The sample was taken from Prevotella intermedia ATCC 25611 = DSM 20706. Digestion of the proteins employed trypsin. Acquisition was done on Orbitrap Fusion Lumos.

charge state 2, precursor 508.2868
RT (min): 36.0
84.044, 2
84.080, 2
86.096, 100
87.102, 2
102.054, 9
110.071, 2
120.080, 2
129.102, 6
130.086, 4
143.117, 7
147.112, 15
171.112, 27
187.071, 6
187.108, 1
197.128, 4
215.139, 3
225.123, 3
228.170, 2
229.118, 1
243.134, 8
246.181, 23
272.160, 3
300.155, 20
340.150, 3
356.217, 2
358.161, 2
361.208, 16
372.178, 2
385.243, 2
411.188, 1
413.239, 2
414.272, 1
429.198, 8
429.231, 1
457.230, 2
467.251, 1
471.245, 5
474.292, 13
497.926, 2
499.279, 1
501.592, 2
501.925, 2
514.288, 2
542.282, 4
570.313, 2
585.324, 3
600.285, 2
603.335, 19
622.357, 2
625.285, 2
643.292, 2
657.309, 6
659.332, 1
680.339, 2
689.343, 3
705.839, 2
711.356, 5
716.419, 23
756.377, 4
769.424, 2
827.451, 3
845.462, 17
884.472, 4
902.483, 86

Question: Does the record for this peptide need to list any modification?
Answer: No, none.

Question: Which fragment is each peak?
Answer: imm E-H2O = 84.044, imm K-NH3 = 84.080, imm L/I = 86.096, imm E = 102.054, y1-H2O = 129.102, y1-NH3 = 130.086, a2 = 143.117, y1 = 147.112, b2 = 171.112, int. GE = 187.071, int. EL-CO = 215.139, int. EL-H2O = 225.123, y2-H2O = 228.170, int. ID = 229.118, int. EL = 243.134, y2 = 246.181, a3 = 272.160, b3 = 300.155, int. EID-H2O = 340.150, int. LEI = 356.217, int. EID = 358.161, y3 = 361.208, int. ELE = 372.178, a4 = 385.243, b4 = 413.239, int. GELE = 429.198, int. EIDV = 457.230, int. LEID = 471.245, y4 = 474.292, precursor-H2O++ = 499.279, a5 = 514.288, b5 = 542.282, y5-H2O = 585.324, y5 = 603.335, y6 = 716.419, y7-H2O = 827.451, y7 = 845.462, y8-H2O = 884.472, y8 = 902.483

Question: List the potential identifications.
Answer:
  IGELEIDVK	99%

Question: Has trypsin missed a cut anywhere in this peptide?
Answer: None.